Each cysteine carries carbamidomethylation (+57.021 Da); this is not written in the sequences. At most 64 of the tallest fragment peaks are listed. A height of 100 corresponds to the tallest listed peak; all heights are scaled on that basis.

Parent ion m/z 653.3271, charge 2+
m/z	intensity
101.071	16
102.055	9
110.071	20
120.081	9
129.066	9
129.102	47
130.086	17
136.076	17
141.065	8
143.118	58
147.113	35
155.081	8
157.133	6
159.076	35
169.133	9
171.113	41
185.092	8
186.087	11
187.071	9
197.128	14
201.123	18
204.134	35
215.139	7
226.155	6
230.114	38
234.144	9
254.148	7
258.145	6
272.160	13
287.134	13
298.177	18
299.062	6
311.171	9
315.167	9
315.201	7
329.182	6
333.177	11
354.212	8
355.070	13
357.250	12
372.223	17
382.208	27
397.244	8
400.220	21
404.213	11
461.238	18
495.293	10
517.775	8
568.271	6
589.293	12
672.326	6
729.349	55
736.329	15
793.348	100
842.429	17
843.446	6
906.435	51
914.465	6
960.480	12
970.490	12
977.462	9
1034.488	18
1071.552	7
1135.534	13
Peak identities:
y1 +K 147.113
y2 +G 204.134
y3 +E 333.177
y4 +A 404.213
y5 +G 461.238
y6 +Q 589.293
y7 +M[Oxidation] 736.329
y8 +G 793.348
y9 +L 906.435
y10 +A 977.462
y11 +G 1034.488
y12 +T 1135.534
y12++ 568.271
b2 +GL 171.113
b3 +T 272.160
b4 +G 329.182
b5 +A 400.220
y1-H2O 129.102
y1-NH3 130.086
y3-H2O 315.167
y7-CH4SO 672.326
y8-CH4SO 729.349
y11-CH4SO 970.490
b3-H2O 254.148
b4-H2O 311.171
b5-H2O 382.208
b6-H2O 495.293
a2 143.118
a5 372.223
internal-GA 129.066
internal-TG-H2O 141.065
internal-TG 159.076
internal-QG 186.087
internal-EG 187.071
internal-LT-H2O 197.128
internal-LT 215.139
internal-TGA 230.114
immonium Q 101.071
immonium E 102.055
Suggested sequence: GLTGALGM[Oxidation]QGAEGK (confidence 0.99)
Modified residues: oxidation on M8 | Calculated monoisotopic mass: 1304.6395 Da | Share of listed intensity explained: 77% | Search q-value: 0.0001 | Organism: Danio rerio | Neutral mass: 1304.640 Da

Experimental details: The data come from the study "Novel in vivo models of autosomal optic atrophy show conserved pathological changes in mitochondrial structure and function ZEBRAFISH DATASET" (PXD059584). Sample origin: Danio rerio. Sample conditions: material: larval heads. Digested with trypsin. Tandem mass spectra were obtained on Q Exactive. Processing: isotope clusters collapsed and converted to charge 1; other peaks left as measured.